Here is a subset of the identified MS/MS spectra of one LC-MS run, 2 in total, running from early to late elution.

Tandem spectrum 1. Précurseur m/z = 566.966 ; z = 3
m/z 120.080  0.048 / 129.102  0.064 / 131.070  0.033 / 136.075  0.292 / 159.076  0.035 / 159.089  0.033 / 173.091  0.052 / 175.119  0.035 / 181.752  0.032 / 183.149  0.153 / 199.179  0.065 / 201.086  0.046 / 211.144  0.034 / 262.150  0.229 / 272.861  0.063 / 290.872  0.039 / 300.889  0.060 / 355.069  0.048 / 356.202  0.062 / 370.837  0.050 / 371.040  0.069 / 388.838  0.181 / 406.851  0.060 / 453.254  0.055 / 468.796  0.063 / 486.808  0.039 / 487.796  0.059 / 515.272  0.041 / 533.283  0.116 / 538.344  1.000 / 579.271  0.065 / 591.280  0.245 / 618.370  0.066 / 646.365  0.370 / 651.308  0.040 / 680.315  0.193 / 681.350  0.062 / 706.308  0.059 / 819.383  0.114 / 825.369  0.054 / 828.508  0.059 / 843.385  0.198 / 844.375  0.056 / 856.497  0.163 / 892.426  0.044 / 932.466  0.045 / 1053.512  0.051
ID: RFQTLPIYTTTDSR
Probability correct: 99%
Interpreted peaks:
mz,ion
175.12,y1
262.15,y2
579.27,y5
680.32,y6
843.39,y7
1053.51,y9
533.28,b4
646.37,b5
856.50,b7
825.37,y7-H2O
515.27,b4-H2O
618.37,a5
828.51,a7
120.08,F immonium
136.08,Y immonium

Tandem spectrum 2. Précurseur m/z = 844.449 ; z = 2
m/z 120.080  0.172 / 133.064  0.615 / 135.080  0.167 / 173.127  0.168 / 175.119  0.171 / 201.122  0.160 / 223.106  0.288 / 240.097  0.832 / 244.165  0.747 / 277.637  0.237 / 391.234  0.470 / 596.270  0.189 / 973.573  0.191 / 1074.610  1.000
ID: EQENITIQDLLFPK
Probability correct: 90%
Interpreted peaks:
mz,ion
244.17,y2
391.23,y3
973.57,y8
1074.61,y9
240.10,b2-H2O
596.27,b5-H2O
120.08,F immonium

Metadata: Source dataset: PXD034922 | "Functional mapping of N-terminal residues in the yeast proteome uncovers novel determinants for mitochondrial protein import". The sample is from Saccharomyces cerevisiae. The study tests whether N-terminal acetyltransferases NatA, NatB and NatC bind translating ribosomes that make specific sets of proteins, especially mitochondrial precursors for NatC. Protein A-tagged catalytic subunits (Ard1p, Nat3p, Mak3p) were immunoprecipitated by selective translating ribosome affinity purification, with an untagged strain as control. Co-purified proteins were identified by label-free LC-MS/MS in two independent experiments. Sample conditions: strain: BY4741; material: cells; genotype: NAT3-protein A tagged; treatment: bait Nat3p (NatB); extract: IgG affinity purification of translating ribosomes (sel-TRAP). The proteins were cleaved with trypsin. Fragmentation was carried out by HCD, with Q Exactive as the instrument.